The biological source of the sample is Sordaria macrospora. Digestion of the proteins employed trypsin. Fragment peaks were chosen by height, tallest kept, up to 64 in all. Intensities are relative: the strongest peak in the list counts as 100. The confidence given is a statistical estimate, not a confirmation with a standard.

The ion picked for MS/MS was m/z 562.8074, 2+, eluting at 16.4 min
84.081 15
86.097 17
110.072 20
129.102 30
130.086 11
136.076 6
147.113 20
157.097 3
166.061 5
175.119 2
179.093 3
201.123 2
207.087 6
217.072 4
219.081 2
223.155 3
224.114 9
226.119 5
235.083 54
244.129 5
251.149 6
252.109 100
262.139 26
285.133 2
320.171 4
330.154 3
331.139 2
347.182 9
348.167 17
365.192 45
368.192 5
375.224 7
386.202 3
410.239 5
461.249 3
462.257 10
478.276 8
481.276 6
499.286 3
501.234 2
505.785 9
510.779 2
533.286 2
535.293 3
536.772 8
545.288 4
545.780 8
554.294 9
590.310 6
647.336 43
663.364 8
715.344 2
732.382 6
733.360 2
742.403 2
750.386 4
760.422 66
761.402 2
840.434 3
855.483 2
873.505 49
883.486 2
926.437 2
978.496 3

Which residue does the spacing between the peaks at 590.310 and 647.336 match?
With a residue mass of 57.021, glycine (G) matches the gap of 57.026.

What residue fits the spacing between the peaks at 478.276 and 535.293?
Difference 57.017, in line with glycine (G) (residue mass 57.021).

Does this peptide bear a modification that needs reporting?
No, none.

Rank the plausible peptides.
NHLLGGASIDK - secure

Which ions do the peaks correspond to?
[(147.113, "y1"), (262.139, "y2"), (375.224, "y3"), (462.257, "y4"), (533.286, "y5"), (590.310, "y6"), (647.336, "y7"), (760.422, "y8"), (873.505, "y9"), (505.785, "y10++"), (252.109, "b2"), (365.192, "b3"), (478.276, "b4"), (535.293, "b5"), (663.364, "b7"), (750.386, "b8"), (978.496, "b10"), (129.102, "y1-H2O"), (130.086, "y1-NH3"), (244.129, "y2-H2O"), (742.403, "y8-H2O"), (855.483, "y9-H2O"), (235.083, "b2-NH3"), (347.182, "b3-H2O"), (348.167, "b3-NH3"), (461.249, "b4-NH3"), (732.382, "b8-H2O"), (733.360, "b8-NH3"), (224.114, "a2"), (554.294, "precursor-NH3++"), (201.123, "internal SI"), (223.155, "internal HL-CO"), (251.149, "internal HL"), (84.081, "imm K-NH3"), (86.097, "imm L/I"), (110.072, "imm H")]

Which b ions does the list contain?
b2, b3, b4, b5, b7, b8 and b10.

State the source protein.
3-isopropylmalate dehydrogenase (LEU1, Q6TWC4), residues 43 to 53.

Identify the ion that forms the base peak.
Peak m/z 252.109 -> b2: the first 2 residues (NH), charge 1+.